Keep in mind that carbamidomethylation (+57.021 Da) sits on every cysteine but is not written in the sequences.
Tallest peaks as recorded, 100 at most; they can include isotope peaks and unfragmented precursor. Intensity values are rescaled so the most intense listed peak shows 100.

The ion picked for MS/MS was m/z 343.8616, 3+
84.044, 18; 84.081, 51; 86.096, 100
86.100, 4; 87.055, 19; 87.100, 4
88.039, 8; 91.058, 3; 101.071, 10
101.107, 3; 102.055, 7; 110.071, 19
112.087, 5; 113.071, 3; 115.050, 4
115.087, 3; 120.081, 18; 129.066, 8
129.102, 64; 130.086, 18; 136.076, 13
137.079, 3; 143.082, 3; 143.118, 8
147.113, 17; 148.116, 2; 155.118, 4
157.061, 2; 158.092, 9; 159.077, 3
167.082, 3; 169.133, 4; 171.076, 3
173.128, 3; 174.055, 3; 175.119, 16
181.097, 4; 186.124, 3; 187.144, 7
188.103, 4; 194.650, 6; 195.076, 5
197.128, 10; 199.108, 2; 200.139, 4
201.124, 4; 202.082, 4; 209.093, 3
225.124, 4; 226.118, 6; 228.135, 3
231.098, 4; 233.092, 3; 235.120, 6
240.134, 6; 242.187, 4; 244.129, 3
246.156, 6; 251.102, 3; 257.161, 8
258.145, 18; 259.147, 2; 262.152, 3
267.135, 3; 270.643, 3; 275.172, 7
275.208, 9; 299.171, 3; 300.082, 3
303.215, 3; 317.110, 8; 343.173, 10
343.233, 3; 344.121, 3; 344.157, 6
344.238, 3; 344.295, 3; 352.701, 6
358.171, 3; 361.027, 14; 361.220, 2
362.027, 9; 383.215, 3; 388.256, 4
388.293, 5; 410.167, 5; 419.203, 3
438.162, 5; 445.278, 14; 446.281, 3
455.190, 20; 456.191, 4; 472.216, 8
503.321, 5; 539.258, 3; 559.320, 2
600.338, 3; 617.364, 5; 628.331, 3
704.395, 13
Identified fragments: 84.044 imm(Q-NH3), 84.081 imm(K-NH3), 86.096 imm(L/I), 87.055 imm(N), 87.100 imm(L/I) iso1, 101.071 imm(Q), 101.107 a1, 129.102 y1-H2O, 130.086 y1-NH3, 147.113 y1, 148.116 y1 iso1, 171.076 b3-NH3++, 226.118 b2-H2O, 244.129 b2, 257.161 y2-H2O, 258.145 y2-NH3, 259.147 y2-NH3 iso1, 275.172 y2, 299.171 int GIQ, 344.121 int N[+0.9840]NN, 358.171 b3, 388.256 y3, 445.278 y4, 446.281 y4 iso1, 455.190 b4-NH3, 456.191 b4-NH3 iso1, 472.216 b4
Peptide candidates: {"KN[+0.9840]NNLGIQK": "75%", "KNN[+0.9840]NLGIQK": "20%"}

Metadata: Sample: Borreliella burgdorferi. Conditions of this sample: run type: fraction series; strain: B31-5A4; extract: total proteome, high pH reversed-phase fractionation; fraction: fraction 11.